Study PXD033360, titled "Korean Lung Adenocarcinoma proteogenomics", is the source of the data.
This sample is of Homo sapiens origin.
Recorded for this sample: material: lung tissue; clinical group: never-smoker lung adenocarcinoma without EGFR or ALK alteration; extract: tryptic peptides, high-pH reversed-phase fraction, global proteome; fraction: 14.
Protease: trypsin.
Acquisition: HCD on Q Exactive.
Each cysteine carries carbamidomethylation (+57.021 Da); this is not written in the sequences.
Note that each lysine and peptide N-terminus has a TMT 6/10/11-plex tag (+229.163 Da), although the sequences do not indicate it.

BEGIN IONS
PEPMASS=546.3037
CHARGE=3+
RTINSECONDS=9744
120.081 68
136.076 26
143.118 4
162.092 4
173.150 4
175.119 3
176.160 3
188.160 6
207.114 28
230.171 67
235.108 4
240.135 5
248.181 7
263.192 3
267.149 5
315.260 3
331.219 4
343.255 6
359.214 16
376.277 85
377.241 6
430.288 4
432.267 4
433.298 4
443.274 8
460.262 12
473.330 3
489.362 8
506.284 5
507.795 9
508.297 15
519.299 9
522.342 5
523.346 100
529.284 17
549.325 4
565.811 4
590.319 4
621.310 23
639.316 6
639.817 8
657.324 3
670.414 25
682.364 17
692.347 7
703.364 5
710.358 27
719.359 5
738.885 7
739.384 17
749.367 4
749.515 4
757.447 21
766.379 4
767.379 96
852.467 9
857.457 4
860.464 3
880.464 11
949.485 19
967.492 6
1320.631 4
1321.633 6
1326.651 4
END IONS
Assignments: 120.081 imm F; 136.076 imm Y; 207.114 internal SF-CO; 230.171 intact tag; 235.108 internal SF; 331.219 a1; 359.214 b1; 376.277 y1; 432.267 a2; 460.262 b2; 519.299 a3; 523.346 y2; 529.284 b3-H2O; 670.414 y3; 682.364 a4; 692.347 b4-H2O; 710.358 b4; 739.384 a5; 749.367 b5-H2O; 757.447 y4; 767.379 b5; 852.467 a6; 880.464 b6; 949.485 b7-H2O; 967.492 b7
Possible peptides: {"ETSYGLSFFK": "99%"}
PTMs: only the fixed ones | Monoisotopic mass: 1635.8914 Da | Share of listed intensity explained: 76% | Species: Homo sapiens | Measured neutral mass: 1635.889 Da